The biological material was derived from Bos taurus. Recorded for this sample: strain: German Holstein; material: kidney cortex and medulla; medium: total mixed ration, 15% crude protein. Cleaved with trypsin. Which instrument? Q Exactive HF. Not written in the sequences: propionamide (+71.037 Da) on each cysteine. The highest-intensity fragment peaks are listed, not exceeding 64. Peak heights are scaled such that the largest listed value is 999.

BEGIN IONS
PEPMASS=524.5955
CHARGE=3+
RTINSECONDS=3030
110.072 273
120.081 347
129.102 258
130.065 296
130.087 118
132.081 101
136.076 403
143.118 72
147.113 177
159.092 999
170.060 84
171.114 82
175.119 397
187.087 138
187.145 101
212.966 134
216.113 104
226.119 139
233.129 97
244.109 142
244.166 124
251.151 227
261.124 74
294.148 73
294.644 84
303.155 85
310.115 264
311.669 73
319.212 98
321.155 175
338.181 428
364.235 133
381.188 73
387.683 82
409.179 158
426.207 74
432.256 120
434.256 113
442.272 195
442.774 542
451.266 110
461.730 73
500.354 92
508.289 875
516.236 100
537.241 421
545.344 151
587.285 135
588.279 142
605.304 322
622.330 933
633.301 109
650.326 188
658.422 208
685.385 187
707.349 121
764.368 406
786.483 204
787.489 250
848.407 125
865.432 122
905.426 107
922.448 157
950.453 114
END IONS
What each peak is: immonium H 110.072 | immonium Y 136.076 | int LG-CO 143.118 | immonium W 159.092 | int LG 171.114 | y1 175.119 | int GW-CO 216.113 | int GW 244.109 | y5-NH3(2+) 303.155 | b3 310.115 | y5(2+) 311.669 | y2-NH3 321.155 | y2 338.181 | a4 381.188 | b4 409.179 | y3 451.266 | y8(2+) 461.730 | y4 508.289 | b5 537.241 | y5-NH3 605.304 | y5 622.330 | b6-NH3 633.301 | b6 650.326 | b7 707.349 | b8 764.368 | y7-NH3 848.407 | y7 865.432 | y8-NH3 905.426 | y8 922.448 | b9 950.453
Match: DGHVQLGGWNGIYR
Probability correct: 99%
Other contenders: none found
Mods: none
Chemical formula: C70H102N22O20
Intensity explained: 59%
Backbone bonds with an ion: 11 of 13
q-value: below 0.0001
Organism: Bos taurus
Looks chimeric with: YPQLLSGIR (2+, m/z 523.80): b2 261.124 | y4 432.256 | y5 545.344 | y6 658.422 | y7 786.483